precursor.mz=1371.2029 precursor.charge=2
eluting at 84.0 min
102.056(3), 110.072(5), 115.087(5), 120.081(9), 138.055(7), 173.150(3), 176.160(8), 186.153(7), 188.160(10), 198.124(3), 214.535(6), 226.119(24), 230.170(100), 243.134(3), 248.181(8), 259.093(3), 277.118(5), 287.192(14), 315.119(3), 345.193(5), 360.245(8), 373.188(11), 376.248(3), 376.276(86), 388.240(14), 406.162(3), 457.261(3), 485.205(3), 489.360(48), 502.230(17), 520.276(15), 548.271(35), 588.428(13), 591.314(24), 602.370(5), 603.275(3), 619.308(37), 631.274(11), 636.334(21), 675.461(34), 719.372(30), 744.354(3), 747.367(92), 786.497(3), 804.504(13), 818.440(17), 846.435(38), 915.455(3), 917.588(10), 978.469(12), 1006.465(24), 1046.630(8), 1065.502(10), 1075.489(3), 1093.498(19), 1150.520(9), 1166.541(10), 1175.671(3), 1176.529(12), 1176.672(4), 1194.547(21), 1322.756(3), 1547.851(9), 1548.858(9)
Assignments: 376.276 y1, 489.360 y2, 588.428 y3, 675.461 y4, 804.504 y5, 917.588 y6, 1046.630 y7, 1175.671 y8, 1547.851 y11, 287.192 b1, 388.240 b2, 548.271 b3, 619.308 b4, 747.367 b5, 846.435 b6, 1006.465 b7, 1093.498 b8, 1194.547 b9, 786.497 y5-18, 1075.489 b8-18, 1176.529 b9-18, 360.245 a2, 520.276 a3, 591.314 a4, 719.372 a5, 818.440 a6, 978.469 a7, 1065.502 a8, 198.124 internal PQ-28, 226.119 internal PQ, 243.134 internal EL, 259.093 internal EE, 277.118 internal FE, 373.188 internal PQF, 406.162 internal FEE, 502.230 internal PQFE, 631.274 internal PQFEE, 744.354 internal PQFEEL, 102.056 Imm-E, 120.081 Imm-F, 230.170 whole tag, 1176.672 y8 isotope, 1548.858 y11 isotope
Peptide candidates:
1. (tmt)-GTC(cam)AQVC(cam)STPQFEELESVLK(tmt) (0.99)
PTMs: a TMT 6/10/11-plex tag on the N-terminus, carbamidomethylation on C3, carbamidomethylation on C7 and a TMT 6/10/11-plex tag on K20 | Chemical formula: C112[13C]8H195N27[15N]2O39S2 | Theoretical neutral mass: 2740.3817 Da | Error: +3.5 ppm | Matched intensity: 87% | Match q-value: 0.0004 | Precursor neutral mass: 2740.391 Da

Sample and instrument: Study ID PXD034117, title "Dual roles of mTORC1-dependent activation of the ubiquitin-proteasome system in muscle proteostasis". Sample from Mus musculus. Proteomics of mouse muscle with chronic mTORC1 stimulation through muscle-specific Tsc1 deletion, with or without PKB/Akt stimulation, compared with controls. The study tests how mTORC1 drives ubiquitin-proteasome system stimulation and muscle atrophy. Enzymatic digestion was performed using trypsin. Source instrument: Q Exactive HF.